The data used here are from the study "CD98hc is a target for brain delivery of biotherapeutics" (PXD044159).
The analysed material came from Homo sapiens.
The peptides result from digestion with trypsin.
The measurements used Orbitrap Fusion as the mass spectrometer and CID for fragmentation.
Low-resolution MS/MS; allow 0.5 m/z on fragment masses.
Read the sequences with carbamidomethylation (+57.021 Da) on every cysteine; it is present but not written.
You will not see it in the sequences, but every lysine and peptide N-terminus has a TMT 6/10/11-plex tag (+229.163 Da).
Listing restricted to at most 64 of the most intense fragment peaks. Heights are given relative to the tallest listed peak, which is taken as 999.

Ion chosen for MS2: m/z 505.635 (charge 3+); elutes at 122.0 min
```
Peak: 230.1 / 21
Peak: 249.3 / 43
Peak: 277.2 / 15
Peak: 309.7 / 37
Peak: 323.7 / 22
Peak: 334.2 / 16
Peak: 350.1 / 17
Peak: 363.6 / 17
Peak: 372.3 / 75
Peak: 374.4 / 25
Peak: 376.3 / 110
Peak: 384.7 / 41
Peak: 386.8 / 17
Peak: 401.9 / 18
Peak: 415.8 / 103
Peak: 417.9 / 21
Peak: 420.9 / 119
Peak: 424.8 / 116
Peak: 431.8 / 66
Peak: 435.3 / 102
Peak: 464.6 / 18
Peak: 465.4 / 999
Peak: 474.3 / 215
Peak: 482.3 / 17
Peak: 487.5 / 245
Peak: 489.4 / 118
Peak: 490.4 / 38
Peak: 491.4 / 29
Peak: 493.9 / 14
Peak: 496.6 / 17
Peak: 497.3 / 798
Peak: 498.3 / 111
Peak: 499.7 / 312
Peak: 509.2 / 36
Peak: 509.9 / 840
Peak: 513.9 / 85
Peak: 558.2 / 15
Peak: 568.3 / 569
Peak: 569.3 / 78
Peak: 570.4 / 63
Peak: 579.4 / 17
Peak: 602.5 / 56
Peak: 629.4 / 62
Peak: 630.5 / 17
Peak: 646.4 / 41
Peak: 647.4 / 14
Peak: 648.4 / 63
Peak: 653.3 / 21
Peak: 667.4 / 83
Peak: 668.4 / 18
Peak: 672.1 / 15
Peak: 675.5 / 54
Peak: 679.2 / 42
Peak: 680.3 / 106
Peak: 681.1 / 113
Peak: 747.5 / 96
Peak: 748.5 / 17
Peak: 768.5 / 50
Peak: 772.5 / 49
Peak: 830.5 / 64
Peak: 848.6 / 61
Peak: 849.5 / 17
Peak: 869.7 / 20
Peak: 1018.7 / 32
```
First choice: SLFAVTVAPPGAR
How sure: good, 90%
Other possibilities: none close
Calculated monoisotopic mass: 1513.8820 Da | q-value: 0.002 | From protein: Heterogeneous nuclear ribonucleoprotein U (HNRNPU, Q00839) | Protein positions: 192-204 | Taxon: Homo sapiens | Neutral mass: 1513.883 Da
Fragment matches: 497.3 -> y5 | 249.3 -> y5^2 | 568.3 -> y6 | 667.4 -> y7 | 768.5 -> y8 | 384.7 -> y8^2 | 648.4 -> b4 | 747.5 -> b5 | 848.6 -> b6 | 424.8 -> b6^2 | 474.3 -> b7^2 | 1018.7 -> b8 | 509.9 -> b8^2 | 830.5 -> b6-H2O | 415.8 -> b6-H2O^2 | 465.4 -> b7-H2O^2 | 499.7 -> p-H2O^3 | 498.3 -> y5 iso1 | 569.3 -> y6 iso1 | 668.4 -> y7 iso1 | 748.5 -> b5 iso1 | 849.5 -> b6 iso1